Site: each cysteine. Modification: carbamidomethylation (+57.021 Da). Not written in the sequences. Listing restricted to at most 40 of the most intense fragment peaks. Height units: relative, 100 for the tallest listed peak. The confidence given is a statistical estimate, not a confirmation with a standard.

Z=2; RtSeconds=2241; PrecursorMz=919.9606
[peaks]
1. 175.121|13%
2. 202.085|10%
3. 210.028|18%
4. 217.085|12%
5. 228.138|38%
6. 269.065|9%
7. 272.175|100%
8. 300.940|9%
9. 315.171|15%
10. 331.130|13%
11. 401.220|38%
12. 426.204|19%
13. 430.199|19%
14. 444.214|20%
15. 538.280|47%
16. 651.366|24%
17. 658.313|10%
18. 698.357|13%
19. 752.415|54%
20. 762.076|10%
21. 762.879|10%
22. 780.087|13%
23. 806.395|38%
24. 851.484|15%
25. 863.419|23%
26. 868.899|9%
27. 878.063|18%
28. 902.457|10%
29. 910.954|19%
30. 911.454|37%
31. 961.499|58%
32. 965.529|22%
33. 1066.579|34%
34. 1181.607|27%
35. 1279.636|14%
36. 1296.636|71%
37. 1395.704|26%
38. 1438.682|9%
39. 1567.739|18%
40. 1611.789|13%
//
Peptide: INSEVDDTNVTLHEPR
Probability: 99%
Theoretical neutral mass: 1837.8806 Da
Intensity explained: 82%
Backbone bonds with an ion: 15 of 15
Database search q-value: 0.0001
Species: Brochothrix thermosphacta
Measured neutral mass: 1837.907 Da
Labelled peaks: [(175.121, "y1"), (272.175, "y2"), (401.220, "y3"), (538.280, "y4"), (651.366, "y5"), (752.415, "y6"), (851.484, "y7"), (965.529, "y8"), (1066.579, "y9"), (1181.607, "y10"), (1296.636, "y11"), (1395.704, "y12"), (698.357, "y12^2"), (762.879, "y13^2"), (1611.789, "y14"), (806.395, "y14^2"), (863.419, "y15^2"), (228.138, "b2"), (315.171, "b3"), (444.214, "b4"), (658.313, "b6"), (1567.739, "b14"), (426.204, "b4-H2O"), (910.954, "precursor-H2O^2"), (911.454, "precursor-NH3^2"), (202.085, "NS internal"), (217.085, "SE internal"), (331.130, "NSE internal"), (430.199, "NSEV internal")]

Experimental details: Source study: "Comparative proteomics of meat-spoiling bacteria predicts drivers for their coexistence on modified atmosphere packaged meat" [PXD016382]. Recorded for this sample: material: bacterial cells; medium: meat simulation medium; time: exponential growth phase. The digestion used trypsin. Instrument = Q Exactive HF-X; fragmentation = HCD.